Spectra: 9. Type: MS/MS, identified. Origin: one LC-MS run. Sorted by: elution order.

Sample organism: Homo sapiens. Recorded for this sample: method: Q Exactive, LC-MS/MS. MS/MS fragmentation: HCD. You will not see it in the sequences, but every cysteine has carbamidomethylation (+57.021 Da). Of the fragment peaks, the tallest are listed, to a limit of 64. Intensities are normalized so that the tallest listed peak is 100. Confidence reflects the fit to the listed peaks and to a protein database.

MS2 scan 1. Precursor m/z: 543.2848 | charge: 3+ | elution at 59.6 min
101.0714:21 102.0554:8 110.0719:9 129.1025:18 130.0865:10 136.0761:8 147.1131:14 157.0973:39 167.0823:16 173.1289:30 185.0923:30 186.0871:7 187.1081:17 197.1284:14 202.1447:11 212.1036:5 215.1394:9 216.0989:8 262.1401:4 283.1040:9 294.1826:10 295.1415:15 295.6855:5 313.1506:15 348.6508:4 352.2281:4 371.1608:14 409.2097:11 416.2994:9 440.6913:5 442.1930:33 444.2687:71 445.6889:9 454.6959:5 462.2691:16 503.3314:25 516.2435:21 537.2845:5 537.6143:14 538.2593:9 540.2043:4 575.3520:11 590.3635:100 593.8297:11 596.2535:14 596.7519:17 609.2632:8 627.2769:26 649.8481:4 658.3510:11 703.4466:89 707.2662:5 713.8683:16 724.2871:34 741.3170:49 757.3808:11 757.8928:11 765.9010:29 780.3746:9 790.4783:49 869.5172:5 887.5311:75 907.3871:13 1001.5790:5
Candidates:
* PSQEGQNPSLSSIRK (confidence 99%)
Peak labels:
101.0714 21 Imm-Q
102.0554 8 Imm-E
110.0719 9 unknown
129.1025 18 y1-H2O
130.0865 10 y1-NH3
136.0761 8 unknown
147.1131 14 y1
157.0973 39 a2
167.0823 16 b2-H2O
173.1289 30 unknown
185.0923 30 b2
186.0871 7 int(GQ)
187.1081 17 unknown
197.1284 14 unknown
202.1447 11 unknown
212.1036 5 int(NP)
215.1394 9 unknown
216.0989 8 int(SQ)
262.1401 4 unknown
283.1040 9 unknown
294.1826 10 unknown
295.1415 15 b3-H2O
295.6855 5 y5++
313.1506 15 b3
348.6508 4 unknown
352.2281 4 y6++
371.1608 14 unknown
409.2097 11 unknown
416.2994 9 y3
440.6913 5 unknown
442.1930 33 b4
444.2687 71 y8++
445.6889 9 unknown
454.6959 5 unknown
462.2691 16 unknown
503.3314 25 y4
516.2435 21 unknown
537.2845 5 parent-H2O+++
537.6143 14 parent-NH3+++
538.2593 9 unknown
540.2043 4 unknown
575.3520 11 unknown
590.3635 100 y5
593.8297 11 y11++
596.2535 14 unknown
596.7519 17 unknown
609.2632 8 b6-H2O
627.2769 26 b6
649.8481 4 unknown
658.3510 11 y12++
703.4466 89 y6
707.2662 5 unknown
713.8683 16 y13-NH3++
724.2871 34 b7-NH3
741.3170 49 b7
757.3808 11 y14-NH3++
757.8928 11 unknown
765.9010 29 y14++
780.3746 9 unknown
790.4783 49 y7
869.5172 5 y8-H2O
887.5311 75 y8
907.3871 13 b9-H2O
1001.5790 5 y9

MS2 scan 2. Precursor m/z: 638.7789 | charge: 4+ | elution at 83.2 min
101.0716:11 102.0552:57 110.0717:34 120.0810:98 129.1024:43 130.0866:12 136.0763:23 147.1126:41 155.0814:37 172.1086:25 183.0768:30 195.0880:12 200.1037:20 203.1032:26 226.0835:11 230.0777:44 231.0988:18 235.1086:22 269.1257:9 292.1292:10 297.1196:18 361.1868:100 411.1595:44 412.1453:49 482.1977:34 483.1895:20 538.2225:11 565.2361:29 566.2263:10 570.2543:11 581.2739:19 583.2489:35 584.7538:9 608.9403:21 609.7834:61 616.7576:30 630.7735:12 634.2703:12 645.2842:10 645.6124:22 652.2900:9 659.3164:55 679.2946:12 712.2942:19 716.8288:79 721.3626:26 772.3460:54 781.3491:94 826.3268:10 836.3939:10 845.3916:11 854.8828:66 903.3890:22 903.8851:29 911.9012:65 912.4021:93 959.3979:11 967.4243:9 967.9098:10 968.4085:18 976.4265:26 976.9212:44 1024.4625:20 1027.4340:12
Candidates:
* QAGGDATENFEDVGHSTDAREMSK (confidence 99%)
Peak labels:
101.0716 11 a1
102.0552 57 Imm-E
110.0717 34 Imm-H
120.0810 98 Imm-F
129.1024 43 y1-H2O
130.0866 12 y1-NH3
136.0763 23 unknown
147.1126 41 y1
155.0814 37 unknown
172.1086 25 a2
183.0768 30 b2-NH3
195.0880 12 int(GH)
200.1037 20 b2
203.1032 26 int(TE-CO)
226.0835 11 unknown
230.0777 44 int(GGD)
231.0988 18 int(TE)
235.1086 22 unknown
269.1257 9 unknown
292.1292 10 unknown
297.1196 18 b4-NH3
361.1868 100 y6++
411.1595 44 b5-H2O
412.1453 49 b5-NH3
482.1977 34 b6-H2O
483.1895 20 b6-NH3
538.2225 11 unknown
565.2361 29 unknown
566.2263 10 unknown
570.2543 11 y15+++
581.2739 19 y10++
583.2489 35 b7-H2O
584.7538 9 unknown
608.9403 21 unknown
609.7834 61 y11++
616.7576 30 unknown
630.7735 12 unknown
634.2703 12 parent-H2O++++
645.2842 10 unknown
645.6124 22 unknown
652.2900 9 unknown
659.3164 55 y12++
679.2946 12 unknown
712.2942 19 b8-H2O
716.8288 79 y13++
721.3626 26 y6
772.3460 54 y14-H2O++
781.3491 94 y14++
826.3268 10 b9-H2O
836.3939 10 y7
845.3916 11 unknown
854.8828 66 y15++
903.3890 22 y16-NH3++
903.8851 29 y16-NH3++ isotope
911.9012 65 y16++
912.4021 93 y16++ isotope
959.3979 11 unknown
967.4243 9 y17-H2O++
967.9098 10 y17-NH3++
968.4085 18 y17-NH3++ isotope
976.4265 26 y17++
976.9212 44 y17++ isotope
1024.4625 20 y9
1027.4340 12 unknown

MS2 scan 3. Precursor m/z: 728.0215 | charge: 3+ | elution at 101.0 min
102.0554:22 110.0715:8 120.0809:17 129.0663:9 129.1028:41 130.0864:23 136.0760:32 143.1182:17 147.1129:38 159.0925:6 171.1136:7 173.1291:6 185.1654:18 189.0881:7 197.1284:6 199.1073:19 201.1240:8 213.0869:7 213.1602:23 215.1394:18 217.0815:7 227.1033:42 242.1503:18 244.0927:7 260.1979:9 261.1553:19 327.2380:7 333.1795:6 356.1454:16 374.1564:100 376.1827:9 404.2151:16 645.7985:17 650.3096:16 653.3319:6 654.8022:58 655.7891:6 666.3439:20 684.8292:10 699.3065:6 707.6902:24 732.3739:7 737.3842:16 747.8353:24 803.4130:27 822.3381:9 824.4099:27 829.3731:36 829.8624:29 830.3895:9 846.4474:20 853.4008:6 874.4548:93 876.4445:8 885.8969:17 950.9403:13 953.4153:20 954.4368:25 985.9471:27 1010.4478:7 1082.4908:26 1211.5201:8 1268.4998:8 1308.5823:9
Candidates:
* AGGGYRLGAAPEEESAYVAGEK (confidence 99%)
Peak labels:
102.0554 22 Imm-E
110.0715 8 unknown
120.0809 17 unknown
129.0663 9 b2
129.1028 41 y1-H2O
130.0864 23 y1-NH3
136.0760 32 Imm-Y
143.1182 17 unknown
147.1129 38 y1
159.0925 6 unknown
171.1136 7 unknown
173.1291 6 unknown
185.1654 18 unknown
189.0881 7 unknown
197.1284 6 unknown
199.1073 19 unknown
201.1240 8 unknown
213.0869 7 unknown
213.1602 23 unknown
215.1394 18 unknown
217.0815 7 unknown
227.1033 42 unknown
242.1503 18 int(LGA)
244.0927 7 unknown
260.1979 9 unknown
261.1553 19 unknown
327.2380 7 unknown
333.1795 6 y3
356.1454 16 int(PEE)
374.1564 100 unknown
376.1827 9 unknown
404.2151 16 y4
645.7985 17 y12-H2O++
650.3096 16 unknown
653.3319 6 unknown
654.8022 58 y12++
655.7891 6 unknown
666.3439 20 y6
684.8292 10 unknown
699.3065 6 unknown
707.6902 24 unknown
732.3739 7 b8
737.3842 16 y7
747.8353 24 unknown
803.4130 27 b9
822.3381 9 unknown
824.4099 27 y8
829.3731 36 unknown
829.8624 29 unknown
830.3895 9 unknown
846.4474 20 unknown
853.4008 6 unknown
874.4548 93 b10
876.4445 8 unknown
885.8969 17 unknown
950.9403 13 unknown
953.4153 20 unknown
954.4368 25 unknown
985.9471 27 unknown
1010.4478 7 unknown
1082.4908 26 y10
1211.5201 8 y11
1268.4998 8 unknown
1308.5823 9 y12

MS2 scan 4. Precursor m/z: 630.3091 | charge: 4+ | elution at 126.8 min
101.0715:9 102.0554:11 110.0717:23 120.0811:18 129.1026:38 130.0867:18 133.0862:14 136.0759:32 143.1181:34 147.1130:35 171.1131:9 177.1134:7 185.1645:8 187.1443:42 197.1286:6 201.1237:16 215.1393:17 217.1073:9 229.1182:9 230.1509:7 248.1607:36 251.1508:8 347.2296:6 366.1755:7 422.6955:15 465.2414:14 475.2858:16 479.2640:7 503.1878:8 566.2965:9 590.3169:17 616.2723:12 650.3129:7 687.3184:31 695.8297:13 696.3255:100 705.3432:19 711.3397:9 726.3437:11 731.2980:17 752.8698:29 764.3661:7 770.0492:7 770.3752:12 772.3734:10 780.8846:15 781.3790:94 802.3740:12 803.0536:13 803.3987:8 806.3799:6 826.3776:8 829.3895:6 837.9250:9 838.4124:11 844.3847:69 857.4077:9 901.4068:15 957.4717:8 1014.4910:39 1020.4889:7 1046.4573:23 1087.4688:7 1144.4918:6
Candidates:
* LDLHSYDLGIENRDATN[Deamidated]DQVTK (confidence 90%)
* LDLHSYDLGIEN[Deamidated]RDATNDQVTK (confidence 5%)
Too few site-determining ions to place the modification firmly.
Peak labels (top candidate):
101.0715 9 Imm-Q
102.0554 11 Imm-E
110.0717 23 Imm-H
120.0811 18 unknown
129.1026 38 y1-H2O
130.0867 18 y1-NH3
133.0862 14 unknown
136.0759 32 Imm-Y
143.1181 34 int(LG-CO)
147.1130 35 y1
171.1131 9 int(LG)
177.1134 7 unknown
185.1645 8 unknown
187.1443 42 unknown
197.1286 6 unknown
201.1237 16 a2
215.1393 17 unknown
217.1073 9 unknown
229.1182 9 b2
230.1509 7 y2-H2O
248.1607 36 y2
251.1508 8 int(LH)
347.2296 6 y3
366.1755 7 int(DLH)
422.6955 15 b7++
465.2414 14 unknown
475.2858 16 y4
479.2640 7 b4
503.1878 8 int(HSYD)
566.2965 9 b5
590.3169 17 y5
616.2723 12 unknown
650.3129 7 unknown
687.3184 31 unknown
695.8297 13 unknown
696.3255 100 y12++
705.3432 19 y6
711.3397 9 b6-H2O
726.3437 11 y19+++
731.2980 17 unknown
752.8698 29 y13++
764.3661 7 unknown
770.0492 7 unknown
770.3752 12 unknown
772.3734 10 y14-H2O++
780.8846 15 unknown
781.3790 94 y14++
802.3740 12 y21+++
803.0536 13 unknown
803.3987 8 unknown
806.3799 6 unknown
826.3776 8 b7-H2O
829.3895 6 unknown
837.9250 9 y15++
838.4124 11 unknown
844.3847 69 b7
857.4077 9 unknown
901.4068 15 unknown
957.4717 8 b8
1014.4910 39 b9
1020.4889 7 y18++
1046.4573 23 unknown
1087.4688 7 unknown
1144.4918 6 unknown

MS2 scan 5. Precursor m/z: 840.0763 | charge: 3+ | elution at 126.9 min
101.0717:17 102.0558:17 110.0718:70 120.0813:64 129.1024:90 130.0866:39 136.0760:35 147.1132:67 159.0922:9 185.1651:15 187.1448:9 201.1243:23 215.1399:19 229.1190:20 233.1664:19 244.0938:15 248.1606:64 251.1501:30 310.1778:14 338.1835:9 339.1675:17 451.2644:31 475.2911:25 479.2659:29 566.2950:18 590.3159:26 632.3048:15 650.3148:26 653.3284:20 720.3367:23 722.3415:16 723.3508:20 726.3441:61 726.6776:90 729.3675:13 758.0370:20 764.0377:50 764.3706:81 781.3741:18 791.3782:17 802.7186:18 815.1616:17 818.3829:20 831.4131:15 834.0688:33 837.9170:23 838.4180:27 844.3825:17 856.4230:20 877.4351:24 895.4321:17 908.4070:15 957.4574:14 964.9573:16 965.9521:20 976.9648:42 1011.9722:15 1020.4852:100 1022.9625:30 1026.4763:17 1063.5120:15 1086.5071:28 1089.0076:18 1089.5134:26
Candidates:
* LDLHSYDLGIENRDATN[Deamidated]DQVTK (confidence 85%)
* LDLHSYDLGIEN[Deamidated]RDATNDQVTK (confidence 10%)
Too few site-determining ions to place the modification firmly.
Peak labels (top candidate):
101.0717 17 Imm-Q
102.0558 17 Imm-E
110.0718 70 Imm-H
120.0813 64 unknown
129.1024 90 y1-H2O
130.0866 39 y1-NH3
136.0760 35 Imm-Y
147.1132 67 y1
159.0922 9 unknown
185.1651 15 unknown
187.1448 9 unknown
201.1243 23 a2
215.1399 19 unknown
229.1190 20 b2
233.1664 19 unknown
244.0938 15 int(EN)
248.1606 64 y2
251.1501 30 int(LH)
310.1778 14 unknown
338.1835 9 int(LHS)
339.1675 17 unknown
451.2644 31 a4
475.2911 25 y4
479.2659 29 b4
566.2950 18 b5
590.3159 26 y5
632.3048 15 unknown
650.3148 26 unknown
653.3284 20 unknown
720.3367 23 unknown
722.3415 16 unknown
723.3508 20 unknown
726.3441 61 y19+++
726.6776 90 y19+++ isotope
729.3675 13 b6
758.0370 20 unknown
764.0377 50 y20+++
764.3706 81 y20+++ isotope
781.3741 18 y14++
791.3782 17 unknown
802.7186 18 unknown
815.1616 17 unknown
818.3829 20 unknown
831.4131 15 unknown
834.0688 33 parent-H2O+++
837.9170 23 y15++
838.4180 27 y15++ isotope
844.3825 17 b7
856.4230 20 unknown
877.4351 24 y8
895.4321 17 y16++
908.4070 15 unknown
957.4574 14 b8
964.9573 16 b17++
965.9521 20 unknown
976.9648 42 y17++
1011.9722 15 y18-NH3++
1020.4852 100 y18++
1022.9625 30 unknown
1026.4763 17 unknown
1063.5120 15 unknown
1086.5071 28 b19++
1089.0076 18 y19++
1089.5134 26 y19++ isotope

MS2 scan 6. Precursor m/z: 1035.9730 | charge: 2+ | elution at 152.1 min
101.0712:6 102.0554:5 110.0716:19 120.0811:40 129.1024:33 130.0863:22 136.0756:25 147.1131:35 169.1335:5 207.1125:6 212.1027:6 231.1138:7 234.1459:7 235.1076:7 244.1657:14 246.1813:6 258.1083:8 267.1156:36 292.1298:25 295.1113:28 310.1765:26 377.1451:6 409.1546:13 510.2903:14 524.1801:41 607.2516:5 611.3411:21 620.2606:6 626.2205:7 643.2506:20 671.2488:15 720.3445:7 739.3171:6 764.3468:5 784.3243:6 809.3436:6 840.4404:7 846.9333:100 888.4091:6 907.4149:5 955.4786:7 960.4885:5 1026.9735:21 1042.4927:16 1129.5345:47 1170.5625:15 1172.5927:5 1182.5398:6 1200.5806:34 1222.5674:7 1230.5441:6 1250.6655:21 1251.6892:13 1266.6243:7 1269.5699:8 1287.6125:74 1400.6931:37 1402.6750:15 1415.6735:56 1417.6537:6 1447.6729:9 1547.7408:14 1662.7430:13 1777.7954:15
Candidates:
* M[Oxidation]FNDFLSASSDTQTSLYK (confidence 99%)
Peak labels:
101.0712 6 Imm-Q
102.0554 5 unknown
110.0716 19 unknown
120.0811 40 Imm-F
129.1024 33 y1-H2O
130.0863 22 y1-NH3
136.0756 25 Imm-Y
147.1131 35 y1
169.1335 5 unknown
207.1125 6 unknown
212.1027 6 unknown
231.1138 7 b2-CH4SO
234.1459 7 unknown
235.1076 7 unknown
244.1657 14 unknown
246.1813 6 unknown
258.1083 8 unknown
267.1156 36 a2
292.1298 25 unknown
295.1113 28 b2
310.1765 26 y2
377.1451 6 int(FND)
409.1546 13 b3
510.2903 14 y4
524.1801 41 b4
607.2516 5 b5-CH4SO
611.3411 21 y5
620.2606 6 unknown
626.2205 7 unknown
643.2506 20 a5
671.2488 15 b5
720.3445 7 unknown
739.3171 6 unknown
764.3468 5 unknown
784.3243 6 b6
809.3436 6 unknown
840.4404 7 y7
846.9333 100 unknown
888.4091 6 unknown
907.4149 5 unknown
955.4786 7 y8
960.4885 5 unknown
1026.9735 21 parent-H2O++
1042.4927 16 y9
1129.5345 47 y10
1170.5625 15 unknown
1172.5927 5 unknown
1182.5398 6 unknown
1200.5806 34 y11
1222.5674 7 unknown
1230.5441 6 unknown
1250.6655 21 unknown
1251.6892 13 unknown
1266.6243 7 unknown
1269.5699 8 unknown
1287.6125 74 y12
1400.6931 37 y13
1402.6750 15 unknown
1415.6735 56 unknown
1417.6537 6 unknown
1447.6729 9 unknown
1547.7408 14 y14
1662.7430 13 unknown
1777.7954 15 unknown

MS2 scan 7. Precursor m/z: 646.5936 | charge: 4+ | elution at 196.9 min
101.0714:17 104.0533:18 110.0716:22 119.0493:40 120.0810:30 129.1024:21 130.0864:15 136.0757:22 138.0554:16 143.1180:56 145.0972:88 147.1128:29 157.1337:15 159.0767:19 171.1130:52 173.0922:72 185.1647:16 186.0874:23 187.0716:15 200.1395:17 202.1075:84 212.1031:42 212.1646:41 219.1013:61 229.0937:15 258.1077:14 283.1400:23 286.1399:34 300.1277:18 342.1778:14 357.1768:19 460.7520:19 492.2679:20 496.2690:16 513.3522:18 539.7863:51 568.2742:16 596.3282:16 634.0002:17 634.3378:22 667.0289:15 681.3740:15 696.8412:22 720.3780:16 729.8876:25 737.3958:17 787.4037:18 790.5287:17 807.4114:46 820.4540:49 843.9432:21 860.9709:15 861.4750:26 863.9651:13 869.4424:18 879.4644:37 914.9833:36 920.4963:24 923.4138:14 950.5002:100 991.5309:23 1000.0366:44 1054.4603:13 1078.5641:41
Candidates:
* TAANNLVAAAIDARIFHELTQTDK (confidence 90%)
Peak labels:
101.0714 17 Imm-Q
104.0533 18 unknown
110.0716 22 Imm-H
119.0493 40 unknown
120.0810 30 Imm-F
129.1024 21 y1-H2O
130.0864 15 y1-NH3
136.0757 22 unknown
138.0554 16 unknown
143.1180 56 unknown
145.0972 88 a2
147.1128 29 y1
157.1337 15 unknown
159.0767 19 unknown
171.1130 52 unknown
173.0922 72 b2
185.1647 16 unknown
186.0874 23 unknown
187.0716 15 unknown
200.1395 17 unknown
202.1075 84 unknown
212.1031 42 unknown
212.1646 41 unknown
219.1013 61 unknown
229.0937 15 unknown
258.1077 14 unknown
283.1400 23 unknown
286.1399 34 unknown
300.1277 18 int(ANN)
342.1778 14 int(NNL)
357.1768 19 unknown
460.7520 19 unknown
492.2679 20 unknown
496.2690 16 unknown
513.3522 18 unknown
539.7863 51 unknown
568.2742 16 b6-NH3
596.3282 16 unknown
634.0002 17 y17+++
634.3378 22 y17+++ isotope
667.0289 15 y18+++
681.3740 15 unknown
696.8412 22 unknown
720.3780 16 unknown
729.8876 25 y12++
737.3958 17 b8-H2O
787.4037 18 y13++
790.5287 17 unknown
807.4114 46 unknown
820.4540 49 unknown
843.9432 21 y14++
860.9709 15 unknown
861.4750 26 unknown
863.9651 13 unknown
869.4424 18 unknown
879.4644 37 y15++
914.9833 36 y16++
920.4963 24 unknown
923.4138 14 unknown
950.5002 100 y17++
991.5309 23 y18-NH3++
1000.0366 44 y18++
1054.4603 13 unknown
1078.5641 41 unknown

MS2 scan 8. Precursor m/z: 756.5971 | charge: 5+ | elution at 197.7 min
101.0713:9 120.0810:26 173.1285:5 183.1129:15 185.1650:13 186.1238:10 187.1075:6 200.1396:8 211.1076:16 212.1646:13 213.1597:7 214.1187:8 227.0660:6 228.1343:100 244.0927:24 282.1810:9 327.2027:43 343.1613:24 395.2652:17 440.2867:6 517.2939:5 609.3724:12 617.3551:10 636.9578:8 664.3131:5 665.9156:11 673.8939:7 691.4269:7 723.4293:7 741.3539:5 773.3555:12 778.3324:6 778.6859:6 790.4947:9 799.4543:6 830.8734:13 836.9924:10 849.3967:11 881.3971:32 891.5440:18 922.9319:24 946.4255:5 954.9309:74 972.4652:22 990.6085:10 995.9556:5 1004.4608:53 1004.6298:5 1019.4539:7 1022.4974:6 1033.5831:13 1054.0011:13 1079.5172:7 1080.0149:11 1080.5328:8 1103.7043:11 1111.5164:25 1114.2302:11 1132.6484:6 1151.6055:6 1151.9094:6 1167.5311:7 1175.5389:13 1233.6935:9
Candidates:
* LNVITVGPRGPLLVQDVVFTDEM[Oxidation]AHFDRERIPE (confidence 90%)
Peak labels:
101.0713 9 Imm-Q
120.0810 26 Imm-F
173.1285 5 unknown
183.1129 15 unknown
185.1650 13 int(VI-CO)
186.1238 10 int(NV-CO)
187.1075 6 unknown
200.1396 8 a2
211.1076 16 b2-NH3
212.1646 13 unknown
213.1597 7 int(VI)
214.1187 8 int(NV)
227.0660 6 unknown
228.1343 100 b2
244.0927 24 int(QD)
282.1810 9 unknown
327.2027 43 b3
343.1613 24 int(VQD)
395.2652 17 unknown
440.2867 6 b4
517.2939 5 unknown
609.3724 12 b12++
617.3551 10 unknown
636.9578 8 y15+++
664.3131 5 unknown
665.9156 11 b13++
673.8939 7 unknown
691.4269 7 unknown
723.4293 7 unknown
741.3539 5 unknown
773.3555 12 y12++
778.3324 6 unknown
778.6859 6 unknown
790.4947 9 unknown
799.4543 6 unknown
830.8734 13 y13++
836.9924 10 b16++
849.3967 11 y14-CH4SO++
881.3971 32 y14++
891.5440 18 unknown
922.9319 24 y15-CH4SO++
946.4255 5 y15-NH3++
954.9309 74 y15++
972.4652 22 y16-CH4SO++
990.6085 10 unknown
995.9556 5 y16-NH3++
1004.4608 53 y16++
1004.6298 5 unknown
1019.4539 7 unknown
1022.4974 6 unknown
1033.5831 13 unknown
1054.0011 13 y17++
1079.5172 7 y18-CH4SO++
1080.0149 11 y18-CH4SO++ isotope
1080.5328 8 unknown
1103.7043 11 unknown
1111.5164 25 y18++
1114.2302 11 unknown
1132.6484 6 unknown
1151.6055 6 unknown
1151.9094 6 unknown
1167.5311 7 unknown
1175.5389 13 y19++
1233.6935 9 unknown

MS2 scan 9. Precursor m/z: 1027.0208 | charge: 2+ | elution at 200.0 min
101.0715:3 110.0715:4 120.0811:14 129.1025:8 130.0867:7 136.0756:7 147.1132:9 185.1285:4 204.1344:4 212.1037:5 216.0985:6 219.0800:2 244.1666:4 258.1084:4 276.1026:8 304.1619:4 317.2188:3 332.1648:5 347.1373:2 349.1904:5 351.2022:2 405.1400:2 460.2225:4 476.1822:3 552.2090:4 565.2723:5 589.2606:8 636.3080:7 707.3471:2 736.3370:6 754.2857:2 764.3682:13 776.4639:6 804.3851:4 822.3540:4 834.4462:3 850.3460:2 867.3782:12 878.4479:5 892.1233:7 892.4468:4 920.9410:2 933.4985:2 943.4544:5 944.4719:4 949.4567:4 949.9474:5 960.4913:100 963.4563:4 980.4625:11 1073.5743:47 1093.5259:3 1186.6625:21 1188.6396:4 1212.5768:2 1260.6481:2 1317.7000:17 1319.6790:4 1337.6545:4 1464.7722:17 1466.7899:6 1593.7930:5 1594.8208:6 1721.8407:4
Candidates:
* LAM[Oxidation]QEFMILPVGAANFRE (confidence 99%)
Peak labels:
101.0715 3 Imm-Q
110.0715 4 unknown
120.0811 14 Imm-F
129.1025 8 unknown
130.0867 7 unknown
136.0756 7 unknown
147.1132 9 unknown
185.1285 4 b2
204.1344 4 unknown
212.1037 5 unknown
216.0985 6 unknown
219.0800 2 int(AM[Oxidation])
244.1666 4 unknown
258.1084 4 int(QE)
276.1026 8 int(M[Oxidation]Q)
304.1619 4 y2
317.2188 3 unknown
332.1648 5 b3
347.1373 2 int(AM[Oxidation]Q)
349.1904 5 unknown
351.2022 2 unknown
405.1400 2 unknown
460.2225 4 b4
476.1822 3 int(AM[Oxidation]QE)
552.2090 4 int(M[Oxidation]QEF)
565.2723 5 y4
589.2606 8 b5
636.3080 7 y5
707.3471 2 y6
736.3370 6 b6
754.2857 2 unknown
764.3682 13 y7
776.4639 6 unknown
804.3851 4 unknown
822.3540 4 unknown
834.4462 3 unknown
850.3460 2 b7-NH3
867.3782 12 b7
878.4479 5 unknown
892.1233 7 unknown
892.4468 4 unknown
920.9410 2 unknown
933.4985 2 unknown
943.4544 5 y9-NH3
944.4719 4 b17-H2O++
949.4567 4 unknown
949.9474 5 unknown
960.4913 100 y9
963.4563 4 unknown
980.4625 11 b8
1073.5743 47 y10
1093.5259 3 b9
1186.6625 21 y11
1188.6396 4 unknown
1212.5768 2 unknown
1260.6481 2 unknown
1317.7000 17 y12
1319.6790 4 unknown
1337.6545 4 unknown
1464.7722 17 y13
1466.7899 6 unknown
1593.7930 5 y14
1594.8208 6 unknown
1721.8407 4 y15